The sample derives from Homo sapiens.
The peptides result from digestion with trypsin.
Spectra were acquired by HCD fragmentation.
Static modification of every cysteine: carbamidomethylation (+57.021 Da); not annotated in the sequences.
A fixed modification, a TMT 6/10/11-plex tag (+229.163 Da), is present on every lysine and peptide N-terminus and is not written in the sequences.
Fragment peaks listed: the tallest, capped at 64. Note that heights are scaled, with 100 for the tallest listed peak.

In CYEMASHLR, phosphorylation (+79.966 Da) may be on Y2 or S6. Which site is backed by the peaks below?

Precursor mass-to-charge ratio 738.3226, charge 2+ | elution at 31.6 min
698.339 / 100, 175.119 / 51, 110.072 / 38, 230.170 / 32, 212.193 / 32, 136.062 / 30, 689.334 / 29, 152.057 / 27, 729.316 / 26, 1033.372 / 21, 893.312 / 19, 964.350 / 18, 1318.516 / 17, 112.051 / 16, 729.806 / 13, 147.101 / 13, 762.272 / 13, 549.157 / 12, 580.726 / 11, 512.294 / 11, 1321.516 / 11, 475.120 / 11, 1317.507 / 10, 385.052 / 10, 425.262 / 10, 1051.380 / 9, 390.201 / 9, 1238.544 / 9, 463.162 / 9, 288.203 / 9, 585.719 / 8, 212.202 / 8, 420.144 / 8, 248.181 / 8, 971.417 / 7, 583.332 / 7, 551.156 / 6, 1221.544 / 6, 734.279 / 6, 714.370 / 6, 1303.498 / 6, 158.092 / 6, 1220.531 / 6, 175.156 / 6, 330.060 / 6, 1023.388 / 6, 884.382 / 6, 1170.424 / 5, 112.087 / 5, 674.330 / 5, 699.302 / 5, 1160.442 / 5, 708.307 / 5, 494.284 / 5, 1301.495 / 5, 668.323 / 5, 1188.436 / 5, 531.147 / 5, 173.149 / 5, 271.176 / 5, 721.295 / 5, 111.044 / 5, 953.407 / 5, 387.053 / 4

Fits Y2, not S6: b3 at 762.272, b4 at 893.312 and b5 at 964.350. Assigned site Y2: CY(ph)EMASHLR.

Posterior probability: 0.99
Marked peaks:
110.072 → immonium H
112.087 → immonium R-NH3
158.092 → y1-NH3
175.119 → y1
230.170 → intact tag
271.176 → y2-NH3
288.203 → y2
390.201 → b1
425.262 → y3
494.284 → y4-H2O
512.294 → y4
583.332 → y5
585.719 → b7-H2O^2
689.334 → precursor-H3PO4^2
714.370 → y6
729.316 → precursor-H2O^2
729.806 → precursor-NH3^2
734.279 → a3
762.272 → b3
893.312 → b4
964.350 → b5
1023.388 → a6
1033.372 → b6-H2O
1051.380 → b6
1160.442 → a7
1170.424 → b7-H2O
1188.436 → b7